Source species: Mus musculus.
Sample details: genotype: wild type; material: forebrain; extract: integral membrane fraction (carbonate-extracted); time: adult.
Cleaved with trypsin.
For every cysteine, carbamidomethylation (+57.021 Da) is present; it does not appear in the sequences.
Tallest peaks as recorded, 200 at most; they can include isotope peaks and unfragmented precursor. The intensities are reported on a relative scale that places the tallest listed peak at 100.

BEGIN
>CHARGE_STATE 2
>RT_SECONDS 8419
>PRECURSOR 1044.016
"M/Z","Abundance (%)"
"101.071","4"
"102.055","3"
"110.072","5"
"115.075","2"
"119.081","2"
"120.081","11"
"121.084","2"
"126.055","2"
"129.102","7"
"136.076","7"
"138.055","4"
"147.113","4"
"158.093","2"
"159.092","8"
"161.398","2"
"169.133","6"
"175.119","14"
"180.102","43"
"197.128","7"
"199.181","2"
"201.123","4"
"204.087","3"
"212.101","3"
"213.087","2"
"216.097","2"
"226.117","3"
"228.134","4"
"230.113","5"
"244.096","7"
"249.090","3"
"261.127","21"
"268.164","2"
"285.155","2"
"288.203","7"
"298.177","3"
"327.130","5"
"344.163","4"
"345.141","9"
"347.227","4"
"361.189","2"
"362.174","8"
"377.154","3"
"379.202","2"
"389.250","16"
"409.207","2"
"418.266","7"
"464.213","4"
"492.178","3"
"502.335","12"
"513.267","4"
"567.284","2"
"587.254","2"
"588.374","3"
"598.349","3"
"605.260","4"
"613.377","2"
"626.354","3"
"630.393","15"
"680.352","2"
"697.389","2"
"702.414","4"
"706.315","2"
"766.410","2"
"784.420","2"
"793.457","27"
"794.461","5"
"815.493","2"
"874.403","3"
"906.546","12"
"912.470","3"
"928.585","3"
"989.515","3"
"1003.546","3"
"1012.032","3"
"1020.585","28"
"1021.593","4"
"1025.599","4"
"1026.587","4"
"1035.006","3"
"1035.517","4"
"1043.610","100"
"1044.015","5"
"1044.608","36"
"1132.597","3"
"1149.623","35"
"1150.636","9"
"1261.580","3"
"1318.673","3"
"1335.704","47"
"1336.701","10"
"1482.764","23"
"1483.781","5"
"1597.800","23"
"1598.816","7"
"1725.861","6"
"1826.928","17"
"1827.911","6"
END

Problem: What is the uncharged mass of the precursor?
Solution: 2086.017 Da, the result of (m/z minus 1.00728) times 2.

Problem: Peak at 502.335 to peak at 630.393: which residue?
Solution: Peak-to-peak difference 128.058; matches glutamine (Q), residue mass 128.059.

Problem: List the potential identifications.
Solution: LM[+15.9949]TQDFWENLYQLTLR [99%]

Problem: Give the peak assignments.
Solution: Q immonium 101.071, E immonium 102.055, F immonium 120.081, F immonium+i 121.084, Y immonium 136.076, y1-NH3 158.093, W immonium 159.092, y1 175.119, b2-CH4SO 197.128, int(TQ-H2O) 212.101, int(NL) 228.134, int(TQ) 230.113, int(M[+15.9949]T) 249.090, b2 261.127, y2 288.203, b3-CH4SO 298.177, int(TQD-H2O) 327.130, b3-H2O 344.163, int(TQD) 345.141, b3 362.174, y3 389.250, int(M[+15.9949]TQD) 492.178, y4 502.335, b5-H2O 587.254, b5 605.260, y5 630.393, y6 793.457, y6+i 794.461, y7 906.546, y8 1020.585, y8+i 1021.593, parent-H2O²⁺ 1035.006, parent-H2O²⁺+i 1035.517, parent²⁺ 1044.015, y9-NH3 1132.597, y9 1149.623, y9+i 1150.636, y10-NH3 1318.673, y10 1335.704, y10+i 1336.701, y11 1482.764, y12 1597.800, y12+i 1598.816, y13 1725.861

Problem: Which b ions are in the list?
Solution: b2, b3 and b5.